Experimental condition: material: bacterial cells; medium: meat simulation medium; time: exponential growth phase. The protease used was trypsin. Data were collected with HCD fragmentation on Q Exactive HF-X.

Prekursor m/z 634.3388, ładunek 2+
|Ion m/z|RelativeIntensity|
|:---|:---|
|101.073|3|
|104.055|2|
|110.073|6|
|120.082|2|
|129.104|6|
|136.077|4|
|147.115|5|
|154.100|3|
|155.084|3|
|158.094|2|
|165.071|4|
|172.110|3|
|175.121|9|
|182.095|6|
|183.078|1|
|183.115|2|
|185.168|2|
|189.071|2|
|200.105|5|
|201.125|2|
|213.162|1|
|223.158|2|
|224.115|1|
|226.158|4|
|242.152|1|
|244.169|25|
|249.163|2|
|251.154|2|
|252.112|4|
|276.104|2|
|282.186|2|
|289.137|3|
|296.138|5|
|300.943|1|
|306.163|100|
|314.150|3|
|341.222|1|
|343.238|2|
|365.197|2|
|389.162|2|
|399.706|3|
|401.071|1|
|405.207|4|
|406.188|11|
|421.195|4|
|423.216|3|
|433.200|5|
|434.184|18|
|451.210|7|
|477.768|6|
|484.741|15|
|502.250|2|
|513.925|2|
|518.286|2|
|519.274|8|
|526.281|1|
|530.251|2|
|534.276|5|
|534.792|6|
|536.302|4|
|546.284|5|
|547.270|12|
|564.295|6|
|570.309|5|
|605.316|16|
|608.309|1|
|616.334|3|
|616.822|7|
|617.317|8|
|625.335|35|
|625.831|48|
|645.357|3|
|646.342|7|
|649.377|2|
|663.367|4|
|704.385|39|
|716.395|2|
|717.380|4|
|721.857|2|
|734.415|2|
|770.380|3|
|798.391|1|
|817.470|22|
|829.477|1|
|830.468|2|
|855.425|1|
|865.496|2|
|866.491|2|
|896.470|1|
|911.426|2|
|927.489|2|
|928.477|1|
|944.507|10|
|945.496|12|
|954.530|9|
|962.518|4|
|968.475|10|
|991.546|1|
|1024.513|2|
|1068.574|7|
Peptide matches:
#1 QANHIVALDMR [very high, 99%]
PTMs: none
Mass error: +10.1 ppm
Bond coverage: 10 of 10
Protein match: Ribosomal silencing factor RsfS (rsfS, A0A9Q3SZ21)
Species: Leuconostoc gasicomitatum
Ions assigned: a1 at 101.073 | Imm-M at 104.055 | Imm-H at 110.073 | y1-NH3 at 158.094 | a2 at 172.110 | y1 at 175.121 | b2-H2O at 182.095 | b2-NH3 at 183.078 | internal IV-CO at 185.168 | b2 at 200.105 | internal IV at 213.162 | internal HI-CO at 223.158 | internal NH-CO at 224.115 | internal HI at 251.154 | internal NH at 252.112 | y2-NH3 at 289.137 | b3-H2O at 296.138 | y2 at 306.163 | b3 at 314.150 | internal NHI at 365.197 | y3 at 421.195 | a4 at 423.216 | b4-H2O at 433.200 | b4-NH3 at 434.184 | b4 at 451.210 | y8 2+ at 477.768 | y9-NH3 2+ at 526.281 | y4 at 534.276 | y9 2+ at 534.792 | a5 at 536.302 | b5-H2O at 546.284 | b5-NH3 at 547.270 | b5 at 564.295 | y10 2+ at 570.309 | y5 at 605.316 | parent-H2O 2+ at 625.335 | parent-NH3 2+ at 625.831 | b6-H2O at 645.357 | b6-NH3 at 646.342 | b6 at 663.367 | y6 at 704.385 | b7-H2O at 716.395 | b7-NH3 at 717.380 | y7 at 817.470 | b8-H2O at 829.477 | b8-NH3 at 830.468 | b9-H2O at 944.507 | b9-NH3 at 945.496 | y8 at 954.530 | b9 at 962.518 | y9 at 1068.574